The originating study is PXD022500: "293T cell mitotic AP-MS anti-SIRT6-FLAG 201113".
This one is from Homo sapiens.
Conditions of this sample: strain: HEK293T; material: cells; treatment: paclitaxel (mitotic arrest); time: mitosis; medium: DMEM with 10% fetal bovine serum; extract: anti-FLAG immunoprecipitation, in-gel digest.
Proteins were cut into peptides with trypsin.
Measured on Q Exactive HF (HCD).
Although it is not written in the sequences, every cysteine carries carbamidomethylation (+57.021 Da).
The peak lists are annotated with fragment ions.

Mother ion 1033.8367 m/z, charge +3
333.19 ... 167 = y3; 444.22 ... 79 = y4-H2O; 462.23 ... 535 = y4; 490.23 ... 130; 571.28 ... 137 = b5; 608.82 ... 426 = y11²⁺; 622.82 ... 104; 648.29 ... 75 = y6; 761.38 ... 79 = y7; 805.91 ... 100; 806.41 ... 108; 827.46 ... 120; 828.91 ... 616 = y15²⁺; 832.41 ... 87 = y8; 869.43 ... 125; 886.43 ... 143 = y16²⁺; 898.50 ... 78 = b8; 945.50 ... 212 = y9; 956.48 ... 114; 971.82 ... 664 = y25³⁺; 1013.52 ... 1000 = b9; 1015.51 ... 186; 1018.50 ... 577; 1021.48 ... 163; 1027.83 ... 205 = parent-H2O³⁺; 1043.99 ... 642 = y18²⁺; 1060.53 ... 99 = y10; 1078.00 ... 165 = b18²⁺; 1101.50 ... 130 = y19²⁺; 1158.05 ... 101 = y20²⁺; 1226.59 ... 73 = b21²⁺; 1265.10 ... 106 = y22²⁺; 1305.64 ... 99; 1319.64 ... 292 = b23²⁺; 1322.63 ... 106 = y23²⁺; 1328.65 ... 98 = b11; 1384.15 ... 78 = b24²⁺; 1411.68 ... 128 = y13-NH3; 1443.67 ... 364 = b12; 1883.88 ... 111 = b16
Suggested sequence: GELRDTILDWEDS(+27.99)LPDRDLALADEASR (highly likely)
Elemental formula: C131H207N37O50 | Monoisotopic mass: 3098.4793 Da | Cleavages seen: 16 of 26 | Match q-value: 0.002 | Taxon: Homo sapiens | Neutral mass: 3098.488 Da